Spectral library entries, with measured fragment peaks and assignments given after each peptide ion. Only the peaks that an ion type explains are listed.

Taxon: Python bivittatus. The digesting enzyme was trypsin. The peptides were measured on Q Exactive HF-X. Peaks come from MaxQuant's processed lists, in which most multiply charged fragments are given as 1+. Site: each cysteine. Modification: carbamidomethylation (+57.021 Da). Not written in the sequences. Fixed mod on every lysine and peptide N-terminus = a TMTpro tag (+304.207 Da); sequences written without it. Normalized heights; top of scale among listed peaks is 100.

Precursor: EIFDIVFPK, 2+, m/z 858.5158
• [120.081 10] (imm. F)
• [305.214 14] (intact tag)
• [376.188 4] (int IFD)
• [406.262 6] (a1)
• [434.257 36] (b1)
• [451.320 26] (y1)
• [519.347 4] (a2)
• [547.342 18] (b2)
• [548.373 100] (y2)
• [694.407 6] (b3)
• [695.443 36] (y3)
• [794.511 6] (y4)
• [809.437 75] (b4)
• [849.513 3] (precursor-H2O 2+)
• [894.523 3] (a5)
• [895.528 3] (a5 isotope)
• [907.594 4] (y5)
• [908.599 4] (y5 isotope)
• [922.520 18] (b5)
• [993.594 4] (a6)
• [1021.589 51] (b6)
• [1140.661 5] (a7)
• [1168.659 22] (b7)
Est. probability: 99%

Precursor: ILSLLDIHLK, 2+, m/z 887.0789
• [110.072 3] (imm. H)
• [305.215 1] (intact tag)
• [390.303 1] (a1)
• [418.299 5] (b1)
• [451.320 6] (y1)
• [531.382 2] (b2)
• [564.404 4] (y2)
• [618.415 2] (b3)
• [701.463 5] (y3)
• [731.499 2] (b4)
• [814.547 6] (y4)
• [844.583 2] (b5)
• [929.573 2] (y5)
• [959.610 8] (b6)
• [1042.659 2] (y6)
• [1072.693 4] (b7)
• [1209.753 3] (b8)
• [1242.776 2] (y8)
• [1322.837 2] (b9)
• [1355.859 3] (y9)
• [1773.149 100] (precursor)
Est. probability: 99%

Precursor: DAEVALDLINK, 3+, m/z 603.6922
• [157.134 6] (int AL-CO)
• [171.113 2] (int VA)
• [185.129 8] (int AL)
• [199.181 4] (int LI-CO)
• [201.123 5] (int EV-CO)
• [227.175 1] (int LI)
• [228.134 1] (int IN)
• [229.118 9] (int EV)
• [300.155 19] (int AEV)
• [305.214 11] (intact tag)
• [342.202 2] (int LDL)
• [399.223 4] (int VALD)
• [420.242 8] (b1)
• [451.320 25] (y1)
• [491.278 8] (b2)
• [547.352 1] (y2-H2O)
• [548.335 9] (y2-NH3)
• [565.363 85] (y2)
• [592.325 3] (a3)
• [620.321 82] (b3)
• [661.420 3] (y3-NH3)
• [678.447 26] (y3)
• [691.394 5] (a4)
• [701.380 2] (b4-H2O)
• [719.389 100] (b4)
• [762.431 2] (a5)
• [772.415 3] (b5-H2O)
• [790.426 96] (b5)
• [791.530 5] (y4)
• [903.511 6] (b6)
• [906.558 2] (y5)
• [907.563 2] (y5 isotope)
• [1018.537 61] (b7)
• [1131.620 5] (b8)
Est. probability: 99%

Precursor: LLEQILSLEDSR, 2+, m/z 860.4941
• [112.088 2] (imm. R-NH3)
• [175.119 8] (y1)
• [245.124 2] (y2-NH3)
• [262.151 44] (y2)
• [305.215 7] (intact tag)
• [377.179 5] (y3)
• [390.304 4] (a1)
• [418.299 18] (b1)
• [531.383 9] (b2)
• [660.426 5] (b3)
• [706.338 5] (y6)
• [788.483 11] (b4)
• [819.421 5] (y7)
• [851.489 5] (precursor-H2O 2+)
• [901.567 7] (b5)
• [932.506 3] (y8)
• [1014.655 4] (b6)
• [1043.538 2] (y9-NH3)
• [1060.565 6] (y9)
• [1083.670 2] (b7-H2O)
• [1189.605 5] (y10)
• [1302.695 15] (y11)
• [1458.835 7] (b10)
• [1719.980 100] (precursor)
Est. probability: 99%

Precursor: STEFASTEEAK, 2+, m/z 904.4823
• [305.214 8] (intact tag)
• [364.251 2] (a1)
• [392.246 9] (b1)
• [451.320 16] (y1)
• [493.294 4] (b2)
• [522.357 14] (y2)
• [594.342 3] (a3)
• [604.327 1] (b3-H2O)
• [622.337 14] (b3)
• [633.390 1] (y3-H2O)
• [651.400 8] (y3)
• [741.410 3] (a4)
• [769.405 12] (b4)
• [780.443 6] (y4)
• [812.448 2] (a5)
• [840.443 13] (b5)
• [881.490 5] (y5)
• [909.462 2] (b6-H2O)
• [927.474 6] (b6)
• [950.511 1] (y6-H2O)
• [968.522 11] (y6)
• [1010.511 3] (b7-H2O)
• [1028.521 3] (b7)
• [1039.559 8] (y7)
• [1139.554 2] (b8-H2O)
• [1157.564 6] (b8)
• [1186.627 6] (y8)
• [1258.611 1] (a9)
• [1286.607 9] (b9)
• [1315.672 2] (y9)
• [1357.644 7] (b10)
• [1416.723 3] (y10)
• [1807.956 100] (precursor)
Est. probability: 99%